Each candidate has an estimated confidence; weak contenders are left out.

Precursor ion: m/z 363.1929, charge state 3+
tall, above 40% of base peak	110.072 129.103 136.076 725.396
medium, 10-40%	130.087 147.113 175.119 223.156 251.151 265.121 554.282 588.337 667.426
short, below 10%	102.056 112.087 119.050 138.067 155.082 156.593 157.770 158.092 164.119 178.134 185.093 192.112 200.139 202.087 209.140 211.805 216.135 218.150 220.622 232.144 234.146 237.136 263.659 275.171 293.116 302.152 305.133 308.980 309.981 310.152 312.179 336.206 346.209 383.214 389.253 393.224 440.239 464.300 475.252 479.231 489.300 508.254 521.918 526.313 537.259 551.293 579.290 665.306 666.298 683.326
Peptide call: LKYENGAHR (prob. 98%)
Modified residues: none
Precursor error: -0.2 ppm
Share of listed intensity explained: 34%
Protein's organism: Bacillus subtilis
Precursor neutral mass: 1086.557 Da
Residues whose order the peaks leave open: L1-Y3
Assignments:
m/z 102.056: immonium E
m/z 110.072: immonium H
m/z 112.087: immonium R-NH3
m/z 136.076: immonium Y
m/z 156.593: y2++
m/z 158.092: y1-NH3+
m/z 175.119: y1+
m/z 192.112: y3++
m/z 220.622: y4++
m/z 312.179: y2+
m/z 383.214: y3+
m/z 440.239: y4+
m/z 479.231: y8-NH3++
m/z 537.259: y5-NH3+
m/z 554.282: y5+
m/z 666.298: y6-NH3+
m/z 683.326: y6+

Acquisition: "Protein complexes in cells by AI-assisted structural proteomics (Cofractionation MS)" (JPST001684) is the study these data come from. The biological material was derived from Bacillus subtilis subsp. subtilis str. 168. The sample: strain: 168. Protease used: trypsin. Instrument | Q Exactive.